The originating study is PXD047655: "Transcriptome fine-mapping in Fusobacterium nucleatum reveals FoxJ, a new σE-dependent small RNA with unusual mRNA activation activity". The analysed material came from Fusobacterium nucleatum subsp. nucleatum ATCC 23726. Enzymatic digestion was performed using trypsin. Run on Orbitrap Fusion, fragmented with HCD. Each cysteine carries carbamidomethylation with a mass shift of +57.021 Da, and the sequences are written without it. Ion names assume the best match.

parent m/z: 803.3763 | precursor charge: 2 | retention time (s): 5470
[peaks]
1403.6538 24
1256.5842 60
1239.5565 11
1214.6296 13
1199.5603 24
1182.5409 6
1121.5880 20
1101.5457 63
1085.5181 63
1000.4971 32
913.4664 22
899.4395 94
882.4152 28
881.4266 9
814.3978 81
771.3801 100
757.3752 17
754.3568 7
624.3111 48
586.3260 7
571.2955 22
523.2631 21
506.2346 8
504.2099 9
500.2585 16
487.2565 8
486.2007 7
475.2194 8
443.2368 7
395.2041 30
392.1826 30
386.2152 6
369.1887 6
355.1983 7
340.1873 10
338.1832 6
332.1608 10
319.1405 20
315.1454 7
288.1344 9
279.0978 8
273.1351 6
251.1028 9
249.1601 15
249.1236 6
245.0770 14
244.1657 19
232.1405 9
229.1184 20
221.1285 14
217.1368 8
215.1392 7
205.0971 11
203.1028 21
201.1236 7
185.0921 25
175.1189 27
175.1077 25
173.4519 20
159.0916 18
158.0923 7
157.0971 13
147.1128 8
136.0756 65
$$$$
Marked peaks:
175.12  y1 +R
338.18  y2 +Y
395.20  y3 +G
523.26  y4 +Q
624.31  y5 +T
771.38  y6 +F
899.44  y7 +Q
1085.52  y8 +W
1199.56  y9 +N
1256.58  y10 +G
1403.65  y11 +F
203.10  b2 +TT
158.09  y1-NH3
506.23  y4-NH3
754.36  y6-NH3
881.43  y7-H2O
882.42  y7-NH3
1182.54  y9-NH3
1239.56  y10-NH3
185.09  b2-H2O
332.16  b3-H2O
504.21  b5-NH3
175.11  a2
205.10  internal-FG
221.13  internal-TF-CO
249.12  internal-TF
315.15  internal-WQ
319.14  internal-FGN
136.08  imm Y
159.09  imm W
Interpretation: TTFGNWQFTQGYR 99%
Chemical formula: C74H100N20O21; Theoretical neutral mass: 1604.7372 Da; Error: +0.5 ppm; Matched intensity: 59%; Bond coverage: 11 of 12; Protein: TonB-dependent receptor plug domain protein (HMPREF0397_0113, D5RA78); Protein's organism: Fusobacterium nucleatum